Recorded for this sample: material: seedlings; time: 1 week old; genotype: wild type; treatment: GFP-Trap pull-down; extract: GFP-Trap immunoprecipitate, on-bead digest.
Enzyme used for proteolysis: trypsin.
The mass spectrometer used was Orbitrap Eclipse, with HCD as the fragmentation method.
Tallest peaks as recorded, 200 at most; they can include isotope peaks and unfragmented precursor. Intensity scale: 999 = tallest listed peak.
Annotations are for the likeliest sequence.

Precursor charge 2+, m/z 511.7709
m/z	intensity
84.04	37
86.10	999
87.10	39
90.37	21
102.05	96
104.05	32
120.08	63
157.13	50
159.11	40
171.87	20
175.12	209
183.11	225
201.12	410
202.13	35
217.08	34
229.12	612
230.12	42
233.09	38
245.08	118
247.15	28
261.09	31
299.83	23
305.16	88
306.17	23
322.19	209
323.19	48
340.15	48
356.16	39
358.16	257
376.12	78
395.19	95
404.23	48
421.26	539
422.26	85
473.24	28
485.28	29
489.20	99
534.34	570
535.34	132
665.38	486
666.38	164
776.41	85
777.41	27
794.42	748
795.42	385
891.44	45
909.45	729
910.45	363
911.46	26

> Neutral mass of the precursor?
1021.527 Da; that is (m/z − 1.00728) times 2.

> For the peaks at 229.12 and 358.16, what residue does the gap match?
It works out to 129.04, which fits glutamate (E) (residue mass 129.04).

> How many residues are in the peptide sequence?
8 residues.

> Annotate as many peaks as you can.
y1 (175.12), y2 (322.19), y3 (421.26), y4 (534.34), y5 (665.38), y6 (794.42), y7 (909.45), b2 (229.12), b3 (358.16), b4 (489.20), y2-NH3 (305.16), y3-NH3 (404.23), y6-H2O (776.41), y7-H2O (891.44), b3-H2O (340.15), a2 (201.12), int DE-CO (217.08), int EM-CO (233.09), int DE (245.08), int VF (247.15), int EM (261.09), int DEM (376.12), int EMIV (473.24), immonium E-H2O (84.04), immonium L/I (86.10), immonium E (102.05), immonium M (104.05), immonium F (120.08), immonium L/I 13C (87.10), a2 13C (202.13), b2 13C (230.12), y2-NH3 13C (306.17), y2 13C (323.19), y3 13C (422.26), y4 13C (535.34), y5 13C (666.38), y6-H2O 13C (777.41), y6 13C (795.42), y7 13C (910.45), y7 13C2 (911.46)

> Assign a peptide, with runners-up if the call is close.
LDEMIVFR (99%)

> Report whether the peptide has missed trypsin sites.
No missed cleavages.

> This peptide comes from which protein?
Chaperone protein ClpC1, chloroplastic (CLPC1, Q9FI56), residues 808 to 815; it is shared, with other genes numbering 5.

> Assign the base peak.
The peak at m/z 86.10 is immonium L/I: the immonium ion of leucine or isoleucine.